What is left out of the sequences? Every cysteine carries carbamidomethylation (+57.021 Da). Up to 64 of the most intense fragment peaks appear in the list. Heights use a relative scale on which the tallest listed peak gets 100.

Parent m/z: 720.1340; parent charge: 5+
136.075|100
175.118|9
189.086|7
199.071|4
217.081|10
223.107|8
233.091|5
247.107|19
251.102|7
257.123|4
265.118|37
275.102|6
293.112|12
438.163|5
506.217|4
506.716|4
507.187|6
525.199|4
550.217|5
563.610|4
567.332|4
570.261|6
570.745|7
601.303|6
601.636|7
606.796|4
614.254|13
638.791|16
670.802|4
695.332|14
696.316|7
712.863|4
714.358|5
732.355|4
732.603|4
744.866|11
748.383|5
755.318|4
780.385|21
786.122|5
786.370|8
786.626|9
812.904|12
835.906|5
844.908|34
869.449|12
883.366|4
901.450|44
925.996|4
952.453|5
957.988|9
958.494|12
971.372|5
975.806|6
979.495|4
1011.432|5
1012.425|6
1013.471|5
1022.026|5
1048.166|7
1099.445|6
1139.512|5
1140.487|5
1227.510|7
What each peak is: 175.118 -> y1, 567.332 -> y5, 714.358 -> y6, 979.495 -> y8, 1139.512 -> y9, 570.261 -> y9++, 638.791 -> y10++, 695.332 -> y11++, 744.866 -> y12++, 780.385 -> y13++, 844.908 -> y14++, 563.610 -> y14+++, 901.450 -> y15++, 601.303 -> y15+++, 957.988 -> y16++, 1022.026 -> y17++, 975.806 -> y25+++, 293.112 -> b2, 606.796 -> y10-CH4SO++, 712.863 -> y12-CH4SO++, 748.383 -> y13-CH4SO++, 812.904 -> y14-CH4SO++, 835.906 -> y14-H2O++, 869.449 -> y15-CH4SO++, 925.996 -> y16-CH4SO++, 275.102 -> b2-H2O, 438.163 -> b3-H2O, 525.199 -> b4-H2O, 265.118 -> a2, 189.086 -> internal SE-CO, 199.071 -> internal SE-H2O, 217.081 -> internal SE, 223.107 -> internal YS-CO, 233.091 -> internal YS-H2O, 251.102 -> internal YS, 257.123 -> internal QQ, 136.075 -> Y immonium, 601.636 -> y15+++ M+1, 958.494 -> y16++ M+1
Rank 1: EYYSEADASHCIQQILEAVLHCHQM[Oxidation]GVVHR
ID confidence: secure, 99%
Mods: oxidation on M25
Error: -1.6 ppm
Explained intensity: 75%
Cleavages seen: 15 of 29
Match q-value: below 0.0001
Measured neutral mass: 3595.634 Da
Order not shown by the fragments: E1-Y2, Y3-E5, A6-Q13, H23-Q24, G26-H29

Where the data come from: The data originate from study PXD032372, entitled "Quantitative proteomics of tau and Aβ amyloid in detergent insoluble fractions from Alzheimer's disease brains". The sample is from Homo sapiens. Protease used: trypsin. Acquisition: HCD on Orbitrap Eclipse.